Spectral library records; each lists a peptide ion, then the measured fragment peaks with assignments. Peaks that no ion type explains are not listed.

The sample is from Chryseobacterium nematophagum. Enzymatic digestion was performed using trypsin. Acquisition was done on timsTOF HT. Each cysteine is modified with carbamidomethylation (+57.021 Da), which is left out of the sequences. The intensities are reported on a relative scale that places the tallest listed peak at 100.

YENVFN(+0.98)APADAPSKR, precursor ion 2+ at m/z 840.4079
265.115	3	a_2+
293.112	7	b_2+
343.162	3	ENV internal
407.157	39	b_3+
478.230	22	a_4+
487.301	16	y_4+
505.256	3	y_10-H2O++
506.225	46	b_4+
558.335	40	y_5+
578.795	4	y_11-H2O++
625.301	12	a_5+
653.294	14	b_5+
673.365	8	y_6+
694.353	22	y_13++
751.288	5	b_6-NH3+
768.323	37	b_6+
821.348	7	b_7-H2O+
822.332	12	b_7-NH3+
912.492	100	y_9+
1007.457	3	b_9+
1009.515	4	y_10-H2O+
1027.518	59	y_10+
1122.480	8	b_10+
1174.591	90	y_11+
ID confidence: very high

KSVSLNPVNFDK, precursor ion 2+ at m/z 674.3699
315.205	1	b_3+
409.206	2	y_3+
487.324	1	a_5+
497.306	2	b_5-H2O+
515.320	2	b_5+
523.254	5	y_4+
612.336	3	b_6-NH3+
629.363	6	b_6+
665.358	6	precursor-H2O++
702.350	1	y_6-NH3+
719.374	12	y_6+
726.421	1	b_7+
815.399	1	y_7-H2O+
825.487	3	b_8+
833.416	7	y_7+
939.527	2	b_9+
946.500	4	y_8+
1033.532	8	y_9+
1086.598	1	b_10+
1132.602	4	y_10+
1201.618	3	b_11+
1219.634	6	y_11+
1347.732	100	precursor+
ID confidence: very high

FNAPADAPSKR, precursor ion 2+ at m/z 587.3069
262.120	7	b_2+
315.149	2	b_3-H2O+
333.156	5	b_3+
456.749	4	y_9++
470.270	1	y_4-NH3+
487.298	9	y_4+
513.773	2	y_10++
558.339	18	y_5+
655.358	1	y_6-H2O+
673.363	12	y_6+
687.310	1	b_7+
744.401	20	y_7+
823.446	2	y_8-H2O+
824.426	3	y_8-NH3+
841.454	100	y_8+
912.491	24	y_9+
1009.498	1	y_10-NH3+
1026.534	5	y_10+
1173.598	10	precursor+
ID confidence: very high

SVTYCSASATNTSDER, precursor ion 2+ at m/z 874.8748
270.145	6	b_3-H2O+
288.157	6	b_3+
419.190	5	y_3+
433.207	28	b_4-H2O+
506.224	11	y_4+
583.259	9	a_5+
589.267	5	y_5-H2O+
593.238	8	b_5-H2O+
607.266	35	y_5+
611.253	13	b_5+
680.274	12	b_6-H2O+
721.307	26	y_6+
751.305	17	b_7-H2O+
769.325	10	b_7+
822.364	79	y_7+
838.340	8	b_8-H2O+
856.344	6	b_8+
865.876	20	precursor-H2O++
893.397	58	y_8+
909.388	5	b_9-H2O+
962.419	7	y_9-H2O+
980.429	73	y_9+
1010.420	5	b_10-H2O+
1051.463	41	y_10+
1138.500	73	y_11+
1280.508	12	y_12-H2O+
1298.527	100	y_12+
1461.586	33	y_13+
1544.639	18	y_14-H2O+
1562.636	63	y_14+
1748.737	93	precursor+
ID confidence: very high